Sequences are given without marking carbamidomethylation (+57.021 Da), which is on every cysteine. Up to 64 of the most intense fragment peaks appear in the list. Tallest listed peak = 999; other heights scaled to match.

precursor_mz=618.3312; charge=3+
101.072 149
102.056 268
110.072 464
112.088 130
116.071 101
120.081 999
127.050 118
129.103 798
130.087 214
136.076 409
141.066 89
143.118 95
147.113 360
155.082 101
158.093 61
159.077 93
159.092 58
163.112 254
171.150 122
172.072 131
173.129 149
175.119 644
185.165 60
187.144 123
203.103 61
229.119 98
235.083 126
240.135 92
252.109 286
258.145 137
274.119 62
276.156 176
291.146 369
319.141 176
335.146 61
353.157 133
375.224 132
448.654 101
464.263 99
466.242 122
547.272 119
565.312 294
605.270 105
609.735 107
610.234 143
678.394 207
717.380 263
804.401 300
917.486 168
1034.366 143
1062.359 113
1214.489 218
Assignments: y1-H2O = 129.10, imm(H) = 110.07, y1 = 147.11, b5 = 565.31, b2 = 252.11, imm(E) = 102.06, y7 = 717.38, y1-NH3 = 130.09, b6 = 678.39, y2 = 276.16, y2-H2O = 258.15, b3 = 353.16, y3 = 375.22, b2-NH3 = 235.08, b4 = 466.24, y5 = 547.27, b3-H2O = 335.15
First choice: NHTLVLLDTEGLGDVEK (confident)
Modified residues: none | Calculated mass: 1851.9578 Da | Precursor error: +7.5 ppm | Share of listed intensity explained: 40% | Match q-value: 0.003 | Order not fixed by the main ion series: N1-H2, L7-E10, G11-L12, G13-D14

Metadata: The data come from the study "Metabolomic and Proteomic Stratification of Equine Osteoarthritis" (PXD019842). The sample under study is from Equus caballus. Recorded for this sample: material: synovial fluid; extract: native (no depletion). The digesting enzyme was trypsin. Source instrument: Q Exactive.